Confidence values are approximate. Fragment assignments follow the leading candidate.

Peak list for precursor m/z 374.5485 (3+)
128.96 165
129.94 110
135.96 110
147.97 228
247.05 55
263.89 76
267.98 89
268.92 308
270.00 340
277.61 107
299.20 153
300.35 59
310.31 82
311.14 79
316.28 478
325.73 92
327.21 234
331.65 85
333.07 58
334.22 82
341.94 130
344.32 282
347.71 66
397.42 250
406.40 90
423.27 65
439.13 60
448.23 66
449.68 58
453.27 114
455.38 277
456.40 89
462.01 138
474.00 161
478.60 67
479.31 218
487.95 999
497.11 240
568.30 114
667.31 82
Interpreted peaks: {"y1": 147.97, "y4": 568.30, "y5": 667.31, "y5^2": 334.22, "b3": 327.21, "b4": 455.38, "b5^2": 277.61, "b6^2": 341.94, "b7^2": 406.40, "b8^2": 487.95, "b5-H2O^2": 268.92, "b7-H2O^2": 397.42, "a3": 299.20, "imm(Y)": 135.96, "b4 13C": 456.40}
Proposed peptide: RGLKVKEYE
How sure: near certain
Modifications: none | Theoretical neutral mass: 1120.6241 Da | Protein: Large ribosomal subunit protein uL5A (rpl1101, P0CT77) | Position in protein: 82-90 | Measured neutral mass: 1120.624 Da | Order not fixed by the main ion series: R1-L3

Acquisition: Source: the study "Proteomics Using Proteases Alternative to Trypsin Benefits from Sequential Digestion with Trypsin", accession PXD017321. Biological source: Schizosaccharomyces pombe OY26. Instrument: LTQ Orbitrap Elite (fragmentation by CID). Expect fragment mass errors of up to 0.5 m/z.